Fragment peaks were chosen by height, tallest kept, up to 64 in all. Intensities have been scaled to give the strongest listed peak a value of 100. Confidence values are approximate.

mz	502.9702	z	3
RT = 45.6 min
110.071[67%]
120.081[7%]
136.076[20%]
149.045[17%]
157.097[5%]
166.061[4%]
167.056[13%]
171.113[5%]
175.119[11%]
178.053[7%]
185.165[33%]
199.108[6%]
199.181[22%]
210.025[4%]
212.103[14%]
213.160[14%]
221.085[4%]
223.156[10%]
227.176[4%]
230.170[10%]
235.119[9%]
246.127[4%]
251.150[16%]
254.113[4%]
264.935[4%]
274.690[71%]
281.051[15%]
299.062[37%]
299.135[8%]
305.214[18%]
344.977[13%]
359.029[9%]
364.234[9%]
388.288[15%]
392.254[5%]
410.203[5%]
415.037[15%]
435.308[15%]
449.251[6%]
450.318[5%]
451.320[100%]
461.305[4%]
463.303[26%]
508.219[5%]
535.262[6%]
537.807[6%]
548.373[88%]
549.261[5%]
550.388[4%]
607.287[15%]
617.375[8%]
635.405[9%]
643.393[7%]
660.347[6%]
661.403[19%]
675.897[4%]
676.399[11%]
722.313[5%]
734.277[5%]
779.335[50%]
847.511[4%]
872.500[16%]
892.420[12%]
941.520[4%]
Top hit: VILHPTPNSPK[+304.2071] - 0.99
Modifications: a TMTpro tag on K11
Chemical formula: C63[13C]7H116N16[15N]2O18
Monoisotopic mass: 1505.8891 Da
Error: -0.2 ppm
Matched intensity: 62%
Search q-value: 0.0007
Protein match: Calcium-dependent secretion activator 1 (Cadps, Q80TJ1)
Measured neutral mass: 1505.889 Da
Residues whose order the peaks leave open: V1-I2, L3-H4, P5-T6, P7-N8
Peaks accounted for: 110.071 immonium H; 171.113 PT-CO internal; 185.165 a2+; 199.108 PT internal; 199.181 IL-CO internal; 212.103 PN internal; 213.160 b2+; 223.156 LH-CO internal; 227.176 IL internal; 235.119 HP internal; 251.150 LH internal; 274.690 y2++; 299.135 PNS internal; 305.214 intact tag; 364.234 ILH internal; 410.203 PTPN internal; 435.308 a4+; 449.251 LHPT internal; 451.320 y1+; 463.303 b4+; 548.373 y2+; 635.405 y3+; 643.393 b6-H2O+; 661.403 b6+; 872.500 b8+; 941.520 b9-H2O+

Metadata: Organisms in this study: Acyrthosiphon pisum and Mus musculus. The sample: material: tissue membrane protein fraction (pooled TMT mix of six tissues); tmt channels: kidney, heart, brain, liver, brown adipose tissue, white adipose tissue (2 replicates each), tissue mixture; extract: SDC-ACE enriched de-palmitoylated peptides; method: TMTpro labelling, high pH RP fractionation, Orbitrap Exploris 480, HCD; fraction: high pH fraction 04. Proteolysis was carried out with trypsin. Ions fragmented via HCD.